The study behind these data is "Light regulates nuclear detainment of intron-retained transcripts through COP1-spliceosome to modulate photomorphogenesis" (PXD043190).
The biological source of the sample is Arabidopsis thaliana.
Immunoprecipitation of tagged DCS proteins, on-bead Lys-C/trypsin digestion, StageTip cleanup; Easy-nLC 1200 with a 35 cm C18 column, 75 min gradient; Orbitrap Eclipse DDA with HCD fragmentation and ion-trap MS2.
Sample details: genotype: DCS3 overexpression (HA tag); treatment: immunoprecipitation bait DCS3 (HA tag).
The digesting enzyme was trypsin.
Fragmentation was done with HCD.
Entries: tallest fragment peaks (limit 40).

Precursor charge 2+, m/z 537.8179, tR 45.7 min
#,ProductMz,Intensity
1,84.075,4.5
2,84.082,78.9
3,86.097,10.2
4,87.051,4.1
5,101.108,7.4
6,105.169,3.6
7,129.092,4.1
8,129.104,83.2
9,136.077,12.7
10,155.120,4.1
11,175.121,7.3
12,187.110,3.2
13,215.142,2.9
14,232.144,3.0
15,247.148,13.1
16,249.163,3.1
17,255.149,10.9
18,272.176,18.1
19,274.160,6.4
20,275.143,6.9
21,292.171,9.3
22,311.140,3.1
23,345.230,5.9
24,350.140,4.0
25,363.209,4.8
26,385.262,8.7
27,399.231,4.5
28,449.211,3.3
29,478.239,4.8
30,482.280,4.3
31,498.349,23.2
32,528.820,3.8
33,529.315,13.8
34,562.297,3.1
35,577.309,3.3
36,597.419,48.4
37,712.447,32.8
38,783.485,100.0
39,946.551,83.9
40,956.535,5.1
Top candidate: KYADVIIPR (secure)
Mods: none
Elemental formula: C50H83N13O13
Theoretical neutral mass: 1073.6233 Da
Share of listed intensity explained: 77%
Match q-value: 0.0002
Order not fixed by the main ion series: none
Peak identities:
84.082  imm K-NH3
86.097  imm L/I
101.108  a1
136.077  imm Y
175.121  y1
255.149  y2-NH3
272.176  y2
274.160  b2-H2O
275.143  b2-NH3
292.171  b2
350.140  internal-YAD
363.209  b3
385.262  y3
399.231  internal-ADVI
449.211  internal-YADV
478.239  b4
498.349  y4
528.820  p-H2O++
529.315  p-NH3++
577.309  b5
597.419  y5
712.447  y6
783.485  y7
946.551  y8